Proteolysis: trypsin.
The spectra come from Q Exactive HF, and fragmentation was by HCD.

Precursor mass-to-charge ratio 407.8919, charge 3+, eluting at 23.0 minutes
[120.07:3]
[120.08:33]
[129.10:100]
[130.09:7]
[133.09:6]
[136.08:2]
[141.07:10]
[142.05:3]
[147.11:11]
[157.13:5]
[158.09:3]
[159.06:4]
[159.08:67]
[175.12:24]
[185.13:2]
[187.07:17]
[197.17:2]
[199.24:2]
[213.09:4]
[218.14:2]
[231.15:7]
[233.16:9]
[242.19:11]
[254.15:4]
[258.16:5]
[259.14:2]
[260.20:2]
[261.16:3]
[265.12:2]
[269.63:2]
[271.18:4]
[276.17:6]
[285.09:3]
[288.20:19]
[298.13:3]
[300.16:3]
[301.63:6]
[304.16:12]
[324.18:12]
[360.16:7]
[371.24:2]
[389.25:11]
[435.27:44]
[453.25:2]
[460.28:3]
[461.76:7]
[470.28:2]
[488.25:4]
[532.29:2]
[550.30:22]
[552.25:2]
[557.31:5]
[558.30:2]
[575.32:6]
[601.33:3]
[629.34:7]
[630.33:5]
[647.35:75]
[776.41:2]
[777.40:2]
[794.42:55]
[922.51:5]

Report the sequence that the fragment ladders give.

The neutral mass calculated from the precursor m/z 407.8919 and charge 3+ is 1220.654 Da.

From the C-terminus, the y series, with water plus one proton (19.018) as its origin:
y1 175.12: +156.10 = R
y2 288.20: +113.08 = L/I
y3 435.27: +147.07 = F
y4 550.30: +115.03 = D
y5 647.35: +97.05 = P
y6 794.42: +147.07 = F
y7 922.51: +128.09 = K
Delta (MH+ - last y): 299.15 = perhaps L/I + W (order unknown)

Start at 1.007 (a proton) and follow the b series from the N-terminus:
b(n) 187.07: +186.06 = perhaps W, or A + D, or E + G (order unknown)
b(n) 300.16: +113.09 = L/I
b(n) 575.32: +275.16 = perhaps F + K (order unknown)

Result: [186.06 Da]LKFPDFLR, incomplete where a mass is shown. L is written for L/I.

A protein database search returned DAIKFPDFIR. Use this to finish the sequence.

186.06 Da is DA, whose residues add up to 186.064.
Peptide mass: 1220.655 Da (calculated).

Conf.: 99%
Interpreted peaks: 175.12 is y1, 288.20 is y2, 435.27 is y3, 218.14 is y3(2+), 550.30 is y4, 647.35 is y5, 324.18 is y5(2+), 794.42 is y6, 922.51 is y7, 461.76 is y7(2+), 187.07 is b2, 300.16 is b3, 575.32 is b5, 158.09 is y1-NH3, 271.18 is y2-NH3, 532.29 is y4-H2O, 629.34 is y5-H2O, 630.33 is y5-NH3, 776.41 is y6-H2O, 777.40 is y6-NH3, 557.31 is b5-H2O, 159.08 is a2, 157.13 is int AI-CO, 185.13 is int AI, 213.09 is int PD, 233.16 is int FI-CO, 242.19 is int IK, 261.16 is int FI, 276.17 is int KF, 360.16 is int FPD, 389.25 is int IKF, 488.25 is int KFPD, 120.08 is immonium F